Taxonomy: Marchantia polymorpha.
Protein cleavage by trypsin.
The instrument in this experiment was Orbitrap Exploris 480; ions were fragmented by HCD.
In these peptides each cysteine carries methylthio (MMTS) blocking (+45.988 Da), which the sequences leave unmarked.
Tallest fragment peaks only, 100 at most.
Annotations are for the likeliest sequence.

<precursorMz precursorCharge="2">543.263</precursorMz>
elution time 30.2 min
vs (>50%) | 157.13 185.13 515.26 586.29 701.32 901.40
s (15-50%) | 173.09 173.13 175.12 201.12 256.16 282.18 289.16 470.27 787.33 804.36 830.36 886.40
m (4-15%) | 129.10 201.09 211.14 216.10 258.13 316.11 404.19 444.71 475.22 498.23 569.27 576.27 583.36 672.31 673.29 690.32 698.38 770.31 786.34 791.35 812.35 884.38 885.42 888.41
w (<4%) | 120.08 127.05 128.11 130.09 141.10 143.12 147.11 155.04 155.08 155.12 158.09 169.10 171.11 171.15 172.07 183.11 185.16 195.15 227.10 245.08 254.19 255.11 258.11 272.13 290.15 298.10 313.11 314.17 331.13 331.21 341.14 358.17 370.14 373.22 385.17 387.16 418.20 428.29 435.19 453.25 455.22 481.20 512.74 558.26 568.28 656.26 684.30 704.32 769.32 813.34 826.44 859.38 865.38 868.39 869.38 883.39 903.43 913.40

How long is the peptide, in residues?
10 residues long.

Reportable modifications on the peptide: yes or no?
No modification to report.

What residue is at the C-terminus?
The residue is arginine (R).

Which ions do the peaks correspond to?
175.12 [y1 +R] | 289.16 [y2 +N] | 418.20 [y3 +E] | 515.26 [y4 +P] | 586.29 [y5 +A] | 701.32 [y6 +D] | 830.36 [y7 +E] | 901.40 [y8 +A] | 185.13 [b2 +AL] | 256.16 [b3 +A] | 158.09 [y1-NH3] | 272.13 [y2-NH3] | 498.23 [y4-NH3] | 568.28 [y5-H2O] | 569.27 [y5-NH3] | 684.30 [y6-NH3] | 812.35 [y7-H2O] | 813.34 [y7-NH3] | 883.39 [y8-H2O] | 884.38 [y8-NH3] | 157.13 [a2] | 141.10 [int(AP-CO)] | 169.10 [int(AP)] | 173.09 [int(AE-CO)] | 201.09 [int(AE)] | 227.10 [int(PE)] | 245.08 [int(ED)] | 298.10 [int(AED-H2O)] | 314.17 [int(LAE)] | 316.11 [int(AED)] | 341.14 [int(PEN)]

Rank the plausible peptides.
ALAEDAPENR (confident)

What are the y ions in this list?
y1, y2, y3, y4, y5, y6, y7 and y8.

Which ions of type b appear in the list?
b2 and b3.

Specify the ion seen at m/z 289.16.
Ion y2 is the peak at m/z 289.16: the last 2 residues (NR), charge 1+.